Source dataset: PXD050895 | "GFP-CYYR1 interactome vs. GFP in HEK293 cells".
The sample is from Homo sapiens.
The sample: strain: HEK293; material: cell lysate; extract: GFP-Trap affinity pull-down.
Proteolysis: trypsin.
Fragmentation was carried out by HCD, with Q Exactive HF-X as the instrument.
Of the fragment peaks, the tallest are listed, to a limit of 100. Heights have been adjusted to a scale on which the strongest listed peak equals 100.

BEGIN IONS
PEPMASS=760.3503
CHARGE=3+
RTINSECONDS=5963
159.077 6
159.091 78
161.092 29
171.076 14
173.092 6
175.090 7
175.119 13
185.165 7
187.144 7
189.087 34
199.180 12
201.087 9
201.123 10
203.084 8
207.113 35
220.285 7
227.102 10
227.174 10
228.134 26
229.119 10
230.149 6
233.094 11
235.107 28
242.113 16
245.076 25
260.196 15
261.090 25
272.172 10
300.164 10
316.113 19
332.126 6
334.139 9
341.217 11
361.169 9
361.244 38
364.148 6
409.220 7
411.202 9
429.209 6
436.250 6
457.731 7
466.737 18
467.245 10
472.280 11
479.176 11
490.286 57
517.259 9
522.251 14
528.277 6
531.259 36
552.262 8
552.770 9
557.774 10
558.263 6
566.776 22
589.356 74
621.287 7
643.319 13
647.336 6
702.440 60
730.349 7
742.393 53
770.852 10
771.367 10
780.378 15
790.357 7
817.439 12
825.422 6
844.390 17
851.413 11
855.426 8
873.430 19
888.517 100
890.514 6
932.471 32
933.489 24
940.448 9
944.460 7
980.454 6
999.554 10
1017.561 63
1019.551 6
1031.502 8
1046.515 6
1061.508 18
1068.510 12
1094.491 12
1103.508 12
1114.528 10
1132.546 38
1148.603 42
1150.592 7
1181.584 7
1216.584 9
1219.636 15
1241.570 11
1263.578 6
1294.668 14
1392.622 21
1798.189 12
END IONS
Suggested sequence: YAEDIFGELFNEAHSFSFR (highly likely)
Modified residues: none | Error: -1.8 ppm | From protein: Actin-binding protein WASF1 (WASF1, Q92558) | Organism: Homo sapiens | Precursor neutral mass: 2278.029 Da | Order taken from the database: Y1-A2, G7-L9, S15-F16, S17-F18
Matched peaks: [(175.119, "y1"), (409.220, "y3"), (643.319, "y5"), (780.378, "y6"), (851.413, "y7"), (980.454, "y8"), (1094.491, "y9"), (1241.570, "y10"), (621.287, "y10(2+)"), (770.852, "y13(2+)"), (844.390, "y14(2+)"), (235.107, "b2"), (364.148, "b3"), (479.176, "b4"), (207.113, "a2")]
Likely interfering peptide: TSATKGTGLDEAMEWLVETLK, 3+, precursor 760.72. Ions: b2 189.087, y2 260.196, b4 361.169, y3 361.244, y4 490.286, y5 589.356, b7 647.336, y6 702.440, b9 817.439, y7 888.517, b10 932.471, y8 1017.561, b11 1061.508, b12 1132.546, y9 1148.603, y10 1219.636, b13 1263.578, b14 1392.622